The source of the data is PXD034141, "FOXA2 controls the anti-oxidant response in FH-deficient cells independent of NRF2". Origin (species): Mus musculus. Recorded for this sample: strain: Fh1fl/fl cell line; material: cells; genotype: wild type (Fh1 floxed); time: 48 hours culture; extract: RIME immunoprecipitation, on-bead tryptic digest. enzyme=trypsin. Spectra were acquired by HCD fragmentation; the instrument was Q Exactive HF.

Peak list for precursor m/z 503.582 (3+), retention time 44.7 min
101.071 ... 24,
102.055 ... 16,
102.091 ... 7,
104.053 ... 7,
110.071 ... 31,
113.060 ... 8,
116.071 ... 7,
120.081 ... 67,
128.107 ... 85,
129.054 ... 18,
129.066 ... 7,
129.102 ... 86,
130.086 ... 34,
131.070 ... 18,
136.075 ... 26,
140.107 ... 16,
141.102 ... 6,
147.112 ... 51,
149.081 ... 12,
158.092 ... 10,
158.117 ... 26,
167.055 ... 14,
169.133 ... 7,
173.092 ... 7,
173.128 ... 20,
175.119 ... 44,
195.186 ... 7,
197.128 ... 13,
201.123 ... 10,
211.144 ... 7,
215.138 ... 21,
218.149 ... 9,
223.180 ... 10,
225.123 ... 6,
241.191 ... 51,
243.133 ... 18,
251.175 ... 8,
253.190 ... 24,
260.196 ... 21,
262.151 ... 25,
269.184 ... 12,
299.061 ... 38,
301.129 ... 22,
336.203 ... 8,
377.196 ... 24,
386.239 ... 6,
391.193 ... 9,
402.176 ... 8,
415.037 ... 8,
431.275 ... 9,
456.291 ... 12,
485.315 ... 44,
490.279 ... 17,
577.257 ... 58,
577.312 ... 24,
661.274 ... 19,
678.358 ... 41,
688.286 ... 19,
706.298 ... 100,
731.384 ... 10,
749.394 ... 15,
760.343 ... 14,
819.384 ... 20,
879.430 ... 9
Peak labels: {"immonium Q": 101.071, "immonium M": 104.053, "immonium H": 110.071, "immonium Y": 136.075, "y1-NH3": 158.092, "y1": 175.119, "b2": 301.129, "y3": 377.196, "b3": 402.176, "y4": 490.279, "y5": 577.312, "b5": 661.274, "y6": 678.358, "y7-H2O": 731.384, "y7": 749.394, "b6": 760.343}
Candidate sequences:
1) YHTMQVATSIMAR 0.99
PTMs: none | Molecular formula: C64H105N19O19S2 | Monoisotopic mass: 1507.7276 Da | Intensity explained: 23% | Bond coverage: 9 of 12 | Protein's organism: Mus musculus